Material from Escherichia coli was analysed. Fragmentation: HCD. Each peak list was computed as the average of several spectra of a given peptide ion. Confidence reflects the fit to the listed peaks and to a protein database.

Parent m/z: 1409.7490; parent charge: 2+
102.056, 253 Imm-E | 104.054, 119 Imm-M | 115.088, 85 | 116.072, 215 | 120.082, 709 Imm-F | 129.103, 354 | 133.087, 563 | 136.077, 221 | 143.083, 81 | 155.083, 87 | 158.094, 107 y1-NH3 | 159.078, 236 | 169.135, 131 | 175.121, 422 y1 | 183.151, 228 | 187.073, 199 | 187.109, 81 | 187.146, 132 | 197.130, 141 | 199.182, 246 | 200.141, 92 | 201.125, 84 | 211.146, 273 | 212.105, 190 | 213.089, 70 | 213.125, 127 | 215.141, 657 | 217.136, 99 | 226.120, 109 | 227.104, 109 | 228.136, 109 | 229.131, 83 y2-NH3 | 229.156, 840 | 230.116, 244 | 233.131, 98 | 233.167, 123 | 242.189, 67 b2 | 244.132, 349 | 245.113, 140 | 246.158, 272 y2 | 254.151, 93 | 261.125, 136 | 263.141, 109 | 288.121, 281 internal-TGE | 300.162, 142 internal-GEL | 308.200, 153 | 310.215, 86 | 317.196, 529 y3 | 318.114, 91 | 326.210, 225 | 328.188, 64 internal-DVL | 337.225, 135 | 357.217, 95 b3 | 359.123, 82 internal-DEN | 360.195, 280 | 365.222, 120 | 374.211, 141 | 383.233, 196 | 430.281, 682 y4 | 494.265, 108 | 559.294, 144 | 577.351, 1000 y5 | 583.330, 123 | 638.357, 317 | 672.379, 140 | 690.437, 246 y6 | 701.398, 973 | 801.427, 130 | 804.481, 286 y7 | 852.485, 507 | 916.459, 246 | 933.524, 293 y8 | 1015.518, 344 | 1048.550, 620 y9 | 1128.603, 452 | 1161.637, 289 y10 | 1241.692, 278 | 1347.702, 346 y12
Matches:
1. LKDM[Oxidation]ALEDVLIITGELDENLFLAAR (confidence 0.99)
Modifications: oxidation on M4 | Chemical formula: C125H208N30O41S | Calculated monoisotopic mass: 2817.4834 Da | Share of listed intensity explained: 36% | Cleavages seen: 13 of 24 | From protein: Large ribosomal subunit protein uL4 (rplD, P60723) | Protein positions: 138-162 | Order not fixed by the main ion series: L1-K2, M4-T13, G14-E15